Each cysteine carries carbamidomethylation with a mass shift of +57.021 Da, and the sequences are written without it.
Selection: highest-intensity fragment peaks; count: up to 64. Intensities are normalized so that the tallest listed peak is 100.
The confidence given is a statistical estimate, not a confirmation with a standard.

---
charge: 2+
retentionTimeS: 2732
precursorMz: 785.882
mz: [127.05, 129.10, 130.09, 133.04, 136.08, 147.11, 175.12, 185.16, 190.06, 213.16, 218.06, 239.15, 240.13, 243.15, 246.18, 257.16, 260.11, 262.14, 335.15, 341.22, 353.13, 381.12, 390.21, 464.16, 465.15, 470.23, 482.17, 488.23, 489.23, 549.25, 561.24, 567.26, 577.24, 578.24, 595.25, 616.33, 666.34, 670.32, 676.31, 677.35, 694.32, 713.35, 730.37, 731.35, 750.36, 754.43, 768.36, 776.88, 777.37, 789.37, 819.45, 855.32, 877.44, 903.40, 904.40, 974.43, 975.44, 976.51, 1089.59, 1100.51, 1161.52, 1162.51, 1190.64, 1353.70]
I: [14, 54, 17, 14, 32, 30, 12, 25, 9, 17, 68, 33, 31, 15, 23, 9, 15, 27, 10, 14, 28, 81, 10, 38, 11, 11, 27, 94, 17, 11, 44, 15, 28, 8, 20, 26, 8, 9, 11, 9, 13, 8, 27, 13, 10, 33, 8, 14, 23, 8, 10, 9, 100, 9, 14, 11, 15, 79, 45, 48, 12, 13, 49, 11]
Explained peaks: [(147.11, "y_1 +K"), (262.14, "y_2 +D"), (488.23, "y_4 +PE"), (616.33, "y_5 +K"), (730.37, "y_6 +N"), (877.44, "y_7 +F"), (976.51, "y_8 +V"), (1089.59, "y_9 +L"), (1190.64, "y_10 +T"), (1353.70, "y_11 +Y"), (677.35, "y_11^2"), (218.06, "b_2 +CG"), (381.12, "b_3 +Y"), (482.17, "b_4 +T"), (595.25, "b_5 +L"), (694.32, "b_6 +V"), (129.10, "y_1-H2O"), (130.09, "y_1-NH3"), (470.23, "y_4-H2O"), (713.35, "y_6-NH3"), (464.16, "b_4-H2O"), (577.24, "b_5-H2O"), (676.31, "b_6-H2O"), (133.04, "a_1"), (190.06, "a_2"), (353.13, "a_3"), (567.26, "a_5"), (776.88, "precursor-H2O^2"), (777.37, "precursor-NH3^2"), (185.16, "LV-CO internal"), (213.16, "LV internal"), (243.15, "NK internal"), (390.21, "FNK internal"), (136.08, "imm Y")]
Sequence: CGYTLVFNKPEDK
Match probability: 99%
Runners-up: none in contention
Molecular formula: C70H107N17O22S; Calculated monoisotopic mass: 1569.7497 Da; Share of listed intensity explained: 69%; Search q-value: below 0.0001

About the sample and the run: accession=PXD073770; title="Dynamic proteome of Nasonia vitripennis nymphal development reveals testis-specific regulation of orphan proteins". Derived from Nasonia vitripennis. Cleavage enzyme: trypsin. The instrument was Q Exactive HF.